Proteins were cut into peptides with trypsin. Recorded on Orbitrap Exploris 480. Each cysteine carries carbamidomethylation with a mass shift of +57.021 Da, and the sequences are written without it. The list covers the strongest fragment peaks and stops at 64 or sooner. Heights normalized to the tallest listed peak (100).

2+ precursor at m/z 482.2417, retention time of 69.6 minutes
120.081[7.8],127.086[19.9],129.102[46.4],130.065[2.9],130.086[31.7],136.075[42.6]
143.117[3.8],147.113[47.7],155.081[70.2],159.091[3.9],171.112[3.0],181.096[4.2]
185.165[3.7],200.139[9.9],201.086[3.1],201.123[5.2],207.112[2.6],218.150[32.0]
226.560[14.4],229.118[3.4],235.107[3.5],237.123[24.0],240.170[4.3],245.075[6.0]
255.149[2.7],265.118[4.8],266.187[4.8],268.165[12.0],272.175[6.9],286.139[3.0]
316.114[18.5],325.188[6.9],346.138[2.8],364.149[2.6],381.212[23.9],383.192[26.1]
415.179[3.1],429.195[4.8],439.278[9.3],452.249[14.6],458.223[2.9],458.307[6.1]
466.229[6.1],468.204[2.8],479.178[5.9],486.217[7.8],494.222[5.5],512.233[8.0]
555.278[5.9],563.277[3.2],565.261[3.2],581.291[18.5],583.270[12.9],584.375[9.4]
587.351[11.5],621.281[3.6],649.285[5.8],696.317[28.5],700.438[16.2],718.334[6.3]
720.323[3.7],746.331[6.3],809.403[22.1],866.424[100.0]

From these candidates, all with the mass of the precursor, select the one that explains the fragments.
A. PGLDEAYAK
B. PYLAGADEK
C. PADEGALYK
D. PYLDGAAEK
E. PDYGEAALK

PGLDEAYAK, candidate A. Matching b and y ions: 14 for A, 2 for B, 2 for C, 2 for D and 2 for E.

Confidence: very strong
Peak annotations:
147.113,y1
218.150,y2
381.212,y3
452.249,y4
581.291,y5
696.317,y6
809.403,y7
866.424,y8
155.081,b2
268.165,b3
383.192,b4
512.233,b5
583.270,b6
746.331,b7
129.102,y1-H2O
130.086,y1-NH3
200.139,y2-H2O
201.123,y2-NH3
563.277,y5-H2O
494.222,b5-H2O
565.261,b6-H2O
127.086,a2
240.170,a3
555.278,a6
718.334,a7
143.117,int(GL-CO)
171.112,int(GL)
201.086,int(EA)
207.112,int(AY-CO)
229.118,int(LD)
235.107,int(AY)
245.075,int(DE)
286.139,int(GLD)
316.114,int(DEA)
346.138,int(EAY-H2O)
364.149,int(EAY)
415.179,int(GLDE)
429.195,int(LDEA)
479.178,int(DEAY)
136.075,immonium Y